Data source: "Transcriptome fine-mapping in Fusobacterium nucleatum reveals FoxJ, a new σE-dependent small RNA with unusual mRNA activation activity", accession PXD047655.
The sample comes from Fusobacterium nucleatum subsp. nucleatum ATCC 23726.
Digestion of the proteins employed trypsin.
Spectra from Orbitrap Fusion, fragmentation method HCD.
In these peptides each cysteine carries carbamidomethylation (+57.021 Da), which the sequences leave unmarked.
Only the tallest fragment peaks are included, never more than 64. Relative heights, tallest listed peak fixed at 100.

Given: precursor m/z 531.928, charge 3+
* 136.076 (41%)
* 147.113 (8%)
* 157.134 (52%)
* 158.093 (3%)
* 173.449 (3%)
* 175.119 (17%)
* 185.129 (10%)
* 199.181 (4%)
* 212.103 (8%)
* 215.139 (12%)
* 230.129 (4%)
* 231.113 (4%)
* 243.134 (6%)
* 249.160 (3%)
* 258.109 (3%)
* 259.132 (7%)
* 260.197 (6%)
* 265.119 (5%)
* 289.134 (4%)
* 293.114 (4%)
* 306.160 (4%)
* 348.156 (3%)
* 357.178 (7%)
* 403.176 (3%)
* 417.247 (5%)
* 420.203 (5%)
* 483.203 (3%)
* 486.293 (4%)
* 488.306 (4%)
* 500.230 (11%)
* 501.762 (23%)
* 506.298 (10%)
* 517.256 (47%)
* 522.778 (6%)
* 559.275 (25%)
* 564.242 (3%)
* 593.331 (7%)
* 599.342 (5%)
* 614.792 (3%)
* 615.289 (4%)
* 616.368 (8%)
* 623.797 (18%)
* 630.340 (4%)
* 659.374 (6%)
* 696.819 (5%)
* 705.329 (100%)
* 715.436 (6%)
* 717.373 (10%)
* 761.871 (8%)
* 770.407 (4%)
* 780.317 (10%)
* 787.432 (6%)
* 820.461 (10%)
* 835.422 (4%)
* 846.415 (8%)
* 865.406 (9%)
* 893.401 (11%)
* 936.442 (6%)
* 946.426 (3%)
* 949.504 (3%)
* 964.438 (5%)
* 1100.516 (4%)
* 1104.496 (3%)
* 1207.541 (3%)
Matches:
1) ALYEDRESIPNMR | 0.99
Modified residues: none; Theoretical neutral mass: 1592.7617 Da; Bond coverage: 12 of 12; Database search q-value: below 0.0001
Explained peaks: y1 at 175.119, y2 at 306.160, y3 at 420.203, y4 at 517.256, y4^2 at 259.132, y5 at 630.340, y6 at 717.373, y7 at 846.415, y8^2 at 501.762, y9^2 at 559.275, y10^2 at 623.797, y11^2 at 705.329, y12^2 at 761.871, b2 at 185.129, b8 at 964.438, y1-NH3 at 158.093, y2-NH3 at 289.134, y3-NH3 at 403.176, y4-NH3 at 500.230, y9-NH3 at 1100.516, y10-H2O^2 at 614.792, y10-NH3^2 at 615.289, y11-NH3^2 at 696.819, b8-H2O at 946.426, a2 at 157.134, a8 at 936.442, int. PN at 212.103, int. YE-CO at 265.119, int. YE at 293.114, int. YEDR at 564.242, imm(Y) at 136.076